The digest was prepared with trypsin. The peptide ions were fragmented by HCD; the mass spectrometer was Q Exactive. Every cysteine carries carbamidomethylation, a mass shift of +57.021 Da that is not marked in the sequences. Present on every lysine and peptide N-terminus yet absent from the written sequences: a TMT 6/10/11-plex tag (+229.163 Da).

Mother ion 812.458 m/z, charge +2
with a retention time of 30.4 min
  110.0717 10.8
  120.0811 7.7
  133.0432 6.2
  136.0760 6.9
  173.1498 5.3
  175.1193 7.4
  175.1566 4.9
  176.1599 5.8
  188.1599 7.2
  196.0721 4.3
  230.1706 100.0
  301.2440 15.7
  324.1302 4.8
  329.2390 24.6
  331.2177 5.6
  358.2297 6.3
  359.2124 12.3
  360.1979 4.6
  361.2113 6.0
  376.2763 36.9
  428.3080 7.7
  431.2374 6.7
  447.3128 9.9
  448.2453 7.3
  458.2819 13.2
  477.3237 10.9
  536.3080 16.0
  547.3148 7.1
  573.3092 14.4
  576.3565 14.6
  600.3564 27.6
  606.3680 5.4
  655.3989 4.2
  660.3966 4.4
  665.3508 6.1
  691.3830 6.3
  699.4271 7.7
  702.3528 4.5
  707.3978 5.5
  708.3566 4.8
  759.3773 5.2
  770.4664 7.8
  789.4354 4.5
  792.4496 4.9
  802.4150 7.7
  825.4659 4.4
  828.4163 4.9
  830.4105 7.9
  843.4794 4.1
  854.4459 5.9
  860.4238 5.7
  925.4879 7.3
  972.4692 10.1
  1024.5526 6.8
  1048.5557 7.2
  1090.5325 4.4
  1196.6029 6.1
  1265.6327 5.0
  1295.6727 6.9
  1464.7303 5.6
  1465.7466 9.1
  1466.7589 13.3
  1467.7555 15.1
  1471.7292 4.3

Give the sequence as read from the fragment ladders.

The precursor at m/z 812.458 with charge 2+ has a neutral mass of 1622.901 Da.

y series, read from the C-terminus, beginning at water plus a proton (19.018):
y1 376.2763: +357.2585 = K(+229.16)
y2 447.3128: +71.0365 = A
y3 576.3565: +129.0437 = E
y4 691.3830: +115.0265 = D
y5 854.4459: +163.0629 = Y
y6 925.4879: +71.0420 = A
y7 1024.5526: +99.0647 = V
y9 1196.6029: +172.0503 = a gap consistent with D + G
y10 1295.6727: +99.0698 = V
Between the last y ion and the whole peptide (MH+): 328.24 = V with the terminal +229.16

b ladder, read from the N-terminal end, beginning with a proton (1.007):
b1 329.2390: +328.2317 = V with the terminal +229.16
b2 428.3080: +99.0690 = V
b4 600.3564: +172.0484 = a gap consistent with D + G
b5 699.4271: +99.0707 = V
b6 770.4664: +71.0393 = A
b8 1048.5557: +278.0893 = a gap consistent with D + Y, or F + M, or M + M(+15.99)
From: last b ion; to: whole peptide (MH+ - H2O); difference: 557.34 = a stretch of undetermined residues

That gives VV[gap 172.0484]VAYDEAK; these steps do not settle the rest.

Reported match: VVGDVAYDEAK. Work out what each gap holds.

GD accounts for the 172.0484 gap (calc. 172.048).
Calculated mass 1622.892 Da; observed 1622.901 Da.

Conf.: 0.99
Peak annotations:
* 376.2763 = y1
* 447.3128 = y2
* 576.3565 = y3
* 691.3830 = y4
* 854.4459 = y5
* 925.4879 = y6
* 1024.5526 = y7
* 1196.6029 = y9
* 1295.6727 = y10
* 329.2390 = b1
* 428.3080 = b2
* 600.3564 = b4
* 699.4271 = b5
* 770.4664 = b6
* 1048.5557 = b8
* 301.2440 = a1
* 136.0760 = immonium Y
* 230.1706 = tag ion
Further peaks fit a co-eluting peptide: EVDEGAWETK [z=2] - b2 458.2819, y2 477.3237, b3 573.3092, y3 606.3680, b4 702.3528, b5 759.3773, y4 792.4496, b6 830.4105